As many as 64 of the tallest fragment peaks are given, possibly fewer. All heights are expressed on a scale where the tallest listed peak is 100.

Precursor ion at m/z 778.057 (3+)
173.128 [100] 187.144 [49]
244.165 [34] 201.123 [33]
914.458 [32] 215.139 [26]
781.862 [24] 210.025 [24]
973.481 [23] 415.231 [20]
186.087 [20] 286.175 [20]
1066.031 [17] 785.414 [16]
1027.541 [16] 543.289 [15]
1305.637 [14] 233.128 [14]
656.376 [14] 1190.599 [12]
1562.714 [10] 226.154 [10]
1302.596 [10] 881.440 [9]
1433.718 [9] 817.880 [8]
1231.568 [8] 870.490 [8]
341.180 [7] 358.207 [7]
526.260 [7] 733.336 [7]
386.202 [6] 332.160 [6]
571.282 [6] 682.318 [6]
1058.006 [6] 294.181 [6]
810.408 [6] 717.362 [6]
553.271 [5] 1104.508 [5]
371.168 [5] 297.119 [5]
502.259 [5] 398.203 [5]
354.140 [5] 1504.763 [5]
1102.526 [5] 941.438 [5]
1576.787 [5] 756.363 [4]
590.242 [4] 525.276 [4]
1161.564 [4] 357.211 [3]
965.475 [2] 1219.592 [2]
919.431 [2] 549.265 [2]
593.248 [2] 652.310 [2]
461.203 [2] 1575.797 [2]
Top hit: SLGEGQGQAAKDYIEELQGNPK, highly likely, 90%
Elemental formula: C99H158N28O37 | Calculated monoisotopic mass: 2331.1343 Da | Bonds covered: 15 of 21 | Protein: Apolipoprotein A-II (apoa2, A0A1S3N7Q2) | Protein positions: 61-82 | Neutral mass: 2331.149 Da | Peptide ends: one end was not made by the enzyme | Order not shown by the fragments: S1-L2, G3-E4, G5-Q8, P21-K22
Peak labels:
173.128 → a2
186.087 → internal GQ
201.123 → b2
226.154 → y2-H2O
244.165 → y2
341.180 → y3-NH3
358.207 → y3
371.168 → internal GQGQ
386.202 → internal AAKD
398.203 → y4-NH3
415.231 → y4
526.260 → y5-NH3
543.289 → y5
656.376 → y6
717.362 → y12++
785.414 → y7
914.458 → y8
973.481 → y18++
1027.541 → y9
1058.006 → y20-NH3++
1190.599 → y10
1305.637 → y11
1433.718 → y12
1504.763 → y13
1575.797 → y14

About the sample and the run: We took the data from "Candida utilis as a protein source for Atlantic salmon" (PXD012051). The analysed material came from Salmo salar. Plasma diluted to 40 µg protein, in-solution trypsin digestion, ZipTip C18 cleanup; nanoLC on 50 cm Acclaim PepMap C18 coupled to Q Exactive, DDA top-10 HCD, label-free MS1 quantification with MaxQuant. Sample conditions: material: blood plasma. The digest was prepared with trypsin. Mass spectrometer: Q Exactive.